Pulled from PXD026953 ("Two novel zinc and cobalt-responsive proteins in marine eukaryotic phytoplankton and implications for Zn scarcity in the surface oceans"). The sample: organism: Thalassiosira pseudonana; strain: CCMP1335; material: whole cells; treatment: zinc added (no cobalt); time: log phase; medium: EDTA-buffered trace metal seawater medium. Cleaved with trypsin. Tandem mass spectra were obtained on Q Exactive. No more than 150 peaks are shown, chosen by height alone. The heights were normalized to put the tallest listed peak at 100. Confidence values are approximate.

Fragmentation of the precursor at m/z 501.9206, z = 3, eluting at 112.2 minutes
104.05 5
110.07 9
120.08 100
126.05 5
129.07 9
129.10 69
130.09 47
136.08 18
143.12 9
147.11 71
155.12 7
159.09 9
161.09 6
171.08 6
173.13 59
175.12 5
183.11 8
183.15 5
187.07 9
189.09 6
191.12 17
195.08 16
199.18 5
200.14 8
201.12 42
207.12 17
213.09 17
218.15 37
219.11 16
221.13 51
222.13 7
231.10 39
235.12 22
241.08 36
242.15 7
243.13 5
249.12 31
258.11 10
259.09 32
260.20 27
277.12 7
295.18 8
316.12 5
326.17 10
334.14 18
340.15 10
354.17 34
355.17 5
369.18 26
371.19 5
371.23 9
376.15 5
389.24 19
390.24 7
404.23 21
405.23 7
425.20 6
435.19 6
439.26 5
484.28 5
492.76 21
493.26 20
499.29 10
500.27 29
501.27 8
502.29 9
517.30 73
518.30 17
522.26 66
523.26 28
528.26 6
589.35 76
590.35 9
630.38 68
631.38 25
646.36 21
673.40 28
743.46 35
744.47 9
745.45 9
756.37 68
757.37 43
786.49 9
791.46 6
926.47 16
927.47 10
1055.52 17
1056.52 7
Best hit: LSTFEGIPHPYDK
Certainty: firm
Mods: none; Theoretical neutral mass: 1502.7405 Da; Cleavages seen: 7 of 12; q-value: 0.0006; Precursor neutral mass: 1502.740 Da; Residues whose order the peaks leave open: L1-S2, T3-F4, G6-I7, P8-H9, Y11-D12
Assigned peaks: 110.07 = imm. H | 120.08 = imm. F | 129.10 = y1-H2O+ | 130.09 = y1-NH3+ | 136.08 = imm. Y | 147.11 = y1+ | 173.13 = a2+ | 183.11 = b2-H2O+ | 201.12 = b2+ | 334.14 = int. FEG | 376.15 = int. PYD | 405.23 = int. GIPH | 425.20 = y3+ | 435.19 = int. TFEG | 522.26 = y4+ | 523.26 = y4+ 13C | 528.26 = y9++ | 756.37 = y6+ | 926.47 = y8+ | 927.47 = y8+ 13C | 1055.52 = y9+ | 1056.52 = y9+ 13C